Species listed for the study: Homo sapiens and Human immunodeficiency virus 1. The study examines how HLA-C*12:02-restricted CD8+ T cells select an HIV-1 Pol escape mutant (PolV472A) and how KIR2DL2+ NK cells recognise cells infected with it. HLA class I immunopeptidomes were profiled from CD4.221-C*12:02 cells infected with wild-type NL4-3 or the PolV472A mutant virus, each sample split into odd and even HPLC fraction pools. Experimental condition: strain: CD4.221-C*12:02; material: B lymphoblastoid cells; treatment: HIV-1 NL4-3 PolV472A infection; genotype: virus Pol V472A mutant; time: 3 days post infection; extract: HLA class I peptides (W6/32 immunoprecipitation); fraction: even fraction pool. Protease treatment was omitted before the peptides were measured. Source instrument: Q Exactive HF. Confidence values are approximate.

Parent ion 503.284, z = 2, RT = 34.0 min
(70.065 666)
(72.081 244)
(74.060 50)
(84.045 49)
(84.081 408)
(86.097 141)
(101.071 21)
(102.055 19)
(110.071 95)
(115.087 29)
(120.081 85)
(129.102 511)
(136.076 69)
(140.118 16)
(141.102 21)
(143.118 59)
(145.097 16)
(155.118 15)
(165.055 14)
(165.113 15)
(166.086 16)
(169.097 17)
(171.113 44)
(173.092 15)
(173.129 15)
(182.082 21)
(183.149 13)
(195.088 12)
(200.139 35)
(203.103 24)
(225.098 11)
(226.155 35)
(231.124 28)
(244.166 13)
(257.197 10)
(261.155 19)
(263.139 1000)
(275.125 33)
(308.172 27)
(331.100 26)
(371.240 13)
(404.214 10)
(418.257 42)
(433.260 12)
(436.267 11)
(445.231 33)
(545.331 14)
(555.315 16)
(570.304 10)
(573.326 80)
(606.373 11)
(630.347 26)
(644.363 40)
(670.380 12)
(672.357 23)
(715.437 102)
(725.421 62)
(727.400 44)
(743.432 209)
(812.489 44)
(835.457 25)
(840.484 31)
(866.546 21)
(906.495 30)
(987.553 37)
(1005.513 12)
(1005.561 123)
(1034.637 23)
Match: VAKHHGIPF (confidence 99%)
Modified residues: none; Chemical formula: C48H72N14O10; Calculated monoisotopic mass: 1004.5556 Da; Explained intensity: 73%; Bonds covered: 7 of 8; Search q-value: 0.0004; From protein: Methylthioribose-1-phosphate isomerase (MRI1, Q9BV20); Neutral mass: 1004.553 Da
Annotated peaks: 166.09 y(1); 263.14 y(2); 570.30 y(5); 835.46 y(7); 906.50 y(8); 171.11 b(2); 436.27 b(4); 573.33 b(5); 630.35 b(6); 743.43 b(7); 840.48 b(8); 418.26 b(4)-H2O; 555.32 b(5)-H2O; 725.42 b(7)-H2O; 143.12 a(2); 545.33 a(5); 715.44 a(7); 812.49 a(8); 1005.56 prec; 195.09 int(HG); 200.14 int(AK); 275.13 int(HH); 308.17 int(HGI); 445.23 int(HHGI); 70.07 immonium P; 72.08 immonium V; 84.08 immonium K-NH3; 86.10 immonium L/I; 110.07 immonium H; 120.08 immonium F